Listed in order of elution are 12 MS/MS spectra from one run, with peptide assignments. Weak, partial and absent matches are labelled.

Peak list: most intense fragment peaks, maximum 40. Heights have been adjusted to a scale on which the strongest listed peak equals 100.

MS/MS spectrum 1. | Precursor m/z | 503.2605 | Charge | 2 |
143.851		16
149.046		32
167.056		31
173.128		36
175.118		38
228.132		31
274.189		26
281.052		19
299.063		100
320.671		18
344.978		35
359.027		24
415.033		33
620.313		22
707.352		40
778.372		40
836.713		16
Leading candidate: AGVASGMAVSR
Probability: 0.90
Matched intensity: 31%; Cleavages seen: 4 of 10; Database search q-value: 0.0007
Fragment annotation: y1 (175.118), b3 (228.132), y6 (620.313), y7 (707.352), y8 (778.372)

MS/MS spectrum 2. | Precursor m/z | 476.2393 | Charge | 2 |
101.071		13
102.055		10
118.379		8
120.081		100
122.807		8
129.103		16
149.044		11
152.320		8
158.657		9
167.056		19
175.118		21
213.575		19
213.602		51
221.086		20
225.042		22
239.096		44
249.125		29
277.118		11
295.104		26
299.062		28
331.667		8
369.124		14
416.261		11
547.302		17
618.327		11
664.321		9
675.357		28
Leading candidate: FEQMLQR
Probability: 0.99
Matched intensity: 42%; Cleavages seen: 4 of 6; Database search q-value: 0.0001
Fragment annotation: imm Q (101.071), imm E (102.055), imm F (120.081), y1 (175.118), a2 (249.125), b2 (277.118), y3 (416.261), y4 (547.302), y5 (675.357)

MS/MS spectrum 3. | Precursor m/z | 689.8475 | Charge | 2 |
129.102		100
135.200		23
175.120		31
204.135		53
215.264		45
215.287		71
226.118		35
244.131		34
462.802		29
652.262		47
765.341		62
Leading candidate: KDSIAVISMDDGK
Probability: 0.90
Matched intensity: 62%; Cleavages seen: 4 of 12; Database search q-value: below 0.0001
Fragment annotation: y1-H2O (129.102), y2 (204.135), b2-H2O (226.118), b2 (244.131), y6 (652.262), y7 (765.341)

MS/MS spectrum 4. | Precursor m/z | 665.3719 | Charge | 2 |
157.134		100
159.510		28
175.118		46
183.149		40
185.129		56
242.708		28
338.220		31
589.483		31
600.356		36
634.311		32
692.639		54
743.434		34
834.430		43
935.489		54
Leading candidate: ALPLTSLTSAAER
Probability: 0.90
Matched intensity: 54%; Cleavages seen: 5 of 12; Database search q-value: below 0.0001
Fragment annotation: a2 (157.134), y1 (175.118), b2 (185.129), y6 (634.311), y8 (834.430), y9 (935.489)

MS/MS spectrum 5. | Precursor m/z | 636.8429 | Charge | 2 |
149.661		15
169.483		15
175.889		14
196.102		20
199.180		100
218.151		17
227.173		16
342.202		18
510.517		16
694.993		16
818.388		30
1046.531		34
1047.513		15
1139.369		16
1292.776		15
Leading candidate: LIDISNNLGDAK
Probability: 0.90
Matched intensity: 60%; Cleavages seen: 4 of 11; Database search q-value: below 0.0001
Fragment annotation: a2 (199.180), y2 (218.151), b2 (227.173), b3 (342.202), y8 (818.388), y10 (1046.531)

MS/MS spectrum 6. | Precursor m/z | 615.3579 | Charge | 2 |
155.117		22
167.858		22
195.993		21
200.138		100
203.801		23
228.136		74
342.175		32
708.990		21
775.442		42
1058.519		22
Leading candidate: NLNIVLDTTVK
Probability: 0.90
Matched intensity: 66%; Cleavages seen: 3 of 10; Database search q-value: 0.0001
Fragment annotation: a2 (200.138), b2 (228.136), b3 (342.175), y7 (775.442)

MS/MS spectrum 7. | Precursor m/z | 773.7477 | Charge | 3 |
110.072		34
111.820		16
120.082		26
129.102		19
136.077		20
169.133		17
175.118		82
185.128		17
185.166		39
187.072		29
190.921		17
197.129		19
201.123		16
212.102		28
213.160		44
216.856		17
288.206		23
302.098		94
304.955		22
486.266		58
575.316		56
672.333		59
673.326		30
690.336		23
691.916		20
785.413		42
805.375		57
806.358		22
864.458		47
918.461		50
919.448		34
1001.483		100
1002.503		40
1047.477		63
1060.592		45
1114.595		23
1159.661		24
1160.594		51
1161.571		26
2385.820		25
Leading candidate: ALGRPNPTGPVVLELDDGTELR
Probability: 0.99
Matched intensity: 52%; Cleavages seen: 11 of 21; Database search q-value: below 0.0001
Fragment annotation: int(PV-CO) (169.133), y1 (175.118), b2 (185.128), int(VL-CO) (185.166), int(PV) (197.129), int(PN) (212.102), int(VL) (213.160), y2 (288.206), y5 (575.316), y6-H2O (672.333), y6-NH3 (673.326), y6 (690.336), y7 (805.375), b9 (864.458), y8 (918.461), y9 (1047.477), b11 (1060.592), b12 (1159.661), y10 (1160.594)

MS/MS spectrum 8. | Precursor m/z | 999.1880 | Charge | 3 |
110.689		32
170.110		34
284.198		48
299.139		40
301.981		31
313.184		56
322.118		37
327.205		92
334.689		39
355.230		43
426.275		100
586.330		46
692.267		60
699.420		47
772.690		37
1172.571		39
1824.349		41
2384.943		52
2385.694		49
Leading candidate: IVAAALPNSSSSQPSYLGTTVHDLPGVGTR
Probability: 0.60
Other possibilities: other [0.40]
Fragment annotation: b3 (284.198), int(PNS) (299.139), int(AAAL) (327.205), b4 (355.230), b5 (426.275), y6 (586.330), y7 (699.420)

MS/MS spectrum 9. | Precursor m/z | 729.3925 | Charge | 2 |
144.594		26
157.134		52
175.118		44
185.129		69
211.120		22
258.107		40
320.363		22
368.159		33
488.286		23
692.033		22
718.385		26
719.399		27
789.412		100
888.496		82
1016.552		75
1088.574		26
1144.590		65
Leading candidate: IAEGAGAVAVMALER
Probability: 0.90
Matched intensity: 54%; Cleavages seen: 6 of 14; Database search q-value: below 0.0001
Fragment annotation: a2 (157.134), y1 (175.118), b2 (185.129), int(AEG) (258.107), y4 (488.286), y6 (718.385), y8 (888.496), y10 (1016.552)

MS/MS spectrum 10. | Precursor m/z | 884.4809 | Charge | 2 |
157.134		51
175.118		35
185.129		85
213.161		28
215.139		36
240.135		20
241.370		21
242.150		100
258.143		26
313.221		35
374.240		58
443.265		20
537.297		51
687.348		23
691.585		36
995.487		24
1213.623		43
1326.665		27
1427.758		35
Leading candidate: ALGVTLFDTAEIYGLGK
Probability: 0.90
Matched intensity: 67%; Cleavages seen: 6 of 16; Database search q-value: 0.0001
Fragment annotation: a2 (157.134), b2 (185.129), int(TL) (215.139), int(GVT-H2O) (240.135), b3 (242.150), int(GVT) (258.143), y4 (374.240), y5 (537.297), y11 (1213.623), y13 (1427.758)

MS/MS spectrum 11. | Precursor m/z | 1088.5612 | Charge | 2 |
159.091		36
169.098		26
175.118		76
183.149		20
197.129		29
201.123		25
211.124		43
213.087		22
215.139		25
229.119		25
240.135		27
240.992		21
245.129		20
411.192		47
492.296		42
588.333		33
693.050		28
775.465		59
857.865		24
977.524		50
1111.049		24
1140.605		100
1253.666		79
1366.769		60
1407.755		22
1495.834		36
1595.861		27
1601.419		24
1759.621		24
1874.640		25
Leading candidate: GATYGMTQLLYSDAIVGFLR
Probability: 0.90
Matched intensity: 39%; Cleavages seen: 7 of 19; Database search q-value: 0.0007
Fragment annotation: y1 (175.118), y4 (492.296), y9 (977.524), y10 (1140.605), y11 (1253.666), y12 (1366.769), y14 (1595.861)

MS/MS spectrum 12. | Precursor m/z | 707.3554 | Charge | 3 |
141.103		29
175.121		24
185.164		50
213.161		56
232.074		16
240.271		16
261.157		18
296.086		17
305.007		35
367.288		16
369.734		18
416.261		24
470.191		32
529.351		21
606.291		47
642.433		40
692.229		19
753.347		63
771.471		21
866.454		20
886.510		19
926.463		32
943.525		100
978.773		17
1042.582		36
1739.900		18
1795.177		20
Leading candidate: LWSSEMAC(cam)LVGDELLQIR
Probability: 0.90
Matched intensity: 35%; Cleavages seen: 8 of 17; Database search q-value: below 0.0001
Fragment annotation: y1 (175.121), y3 (416.261), y4 (529.351), y5 (642.433), y6 (771.471), y7 (886.510), y8 (943.525), y9 (1042.582)

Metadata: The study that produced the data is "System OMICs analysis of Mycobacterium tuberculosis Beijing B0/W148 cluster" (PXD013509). Taxonomy: Mycobacterium tuberculosis. Cells grown statically in Middlebrook 7H9 with OADC, bead-beating lysis, SDS/DTT, 1D SDS-PAGE, in-gel trypsin digestion (fractionated or total load), C18 cleanup; nano-LC C18 with Q Exactive HF, data-dependent top-25 HCD. Recorded for this sample: material: cells; medium: Middlebrook 7H9 with OADC; extract: whole-cell lysate, in-gel trypsin digest. Digestion of the proteins employed trypsin.